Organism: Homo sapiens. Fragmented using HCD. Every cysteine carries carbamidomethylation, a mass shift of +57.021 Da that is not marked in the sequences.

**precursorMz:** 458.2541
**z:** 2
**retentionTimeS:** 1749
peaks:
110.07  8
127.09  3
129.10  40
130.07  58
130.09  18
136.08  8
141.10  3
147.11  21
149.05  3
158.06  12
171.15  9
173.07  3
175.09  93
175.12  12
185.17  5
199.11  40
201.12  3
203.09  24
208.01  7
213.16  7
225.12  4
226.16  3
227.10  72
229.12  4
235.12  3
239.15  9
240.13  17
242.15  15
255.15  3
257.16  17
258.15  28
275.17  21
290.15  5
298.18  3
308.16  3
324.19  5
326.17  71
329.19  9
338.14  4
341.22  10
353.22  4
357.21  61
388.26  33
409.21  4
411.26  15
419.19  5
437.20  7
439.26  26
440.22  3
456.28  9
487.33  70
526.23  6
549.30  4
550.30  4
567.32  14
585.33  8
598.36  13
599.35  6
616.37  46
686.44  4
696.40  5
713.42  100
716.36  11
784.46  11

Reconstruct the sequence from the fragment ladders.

The uncharged mass of the precursor at m/z 458.2541 (2+) is 914.494 Da.

The y series goes from the C-terminus, and its starting value is water plus a proton (19.018):
y1 147.11: +128.09 = K
y2 275.17: +128.06 = Q
y3 388.26: +113.09 = L/I
y4 487.33: +99.07 = V
y5 616.37: +129.04 = E
y6 713.42: +97.05 = P
y7 784.46: +71.04 = A
MH+ exceeds the last y ion by 131.04, corresponding to M

The match is MAPEVLQK (calculated mass 914.490 Da). The mass differences alone cannot distinguish L from I.

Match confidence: very high
Identified fragments: 129.10 = y1-H2O+ | 130.09 = y1-NH3+ | 147.11 = y1+ | 175.09 = a2+ | 185.17 = VL-CO internal | 199.11 = PE-CO internal | 201.12 = EV-CO internal | 203.09 = b2+ | 213.16 = VL internal | 227.10 = PE internal | 229.12 = EV internal | 242.15 = LQ internal | 257.16 = y2-H2O+ | 258.15 = y2-NH3+ | 275.17 = y2+ | 308.16 = PEV-H2O internal | 326.17 = PEV internal | 341.22 = VLQ internal | 357.21 = y6++ | 388.26 = y3+ | 439.26 = PEVL internal | 487.33 = y4+ | 567.32 = PEVLQ internal | 598.36 = y5-H2O+ | 616.37 = y5+ | 696.40 = y6-NH3+ | 713.42 = y6+ | 784.46 = y7+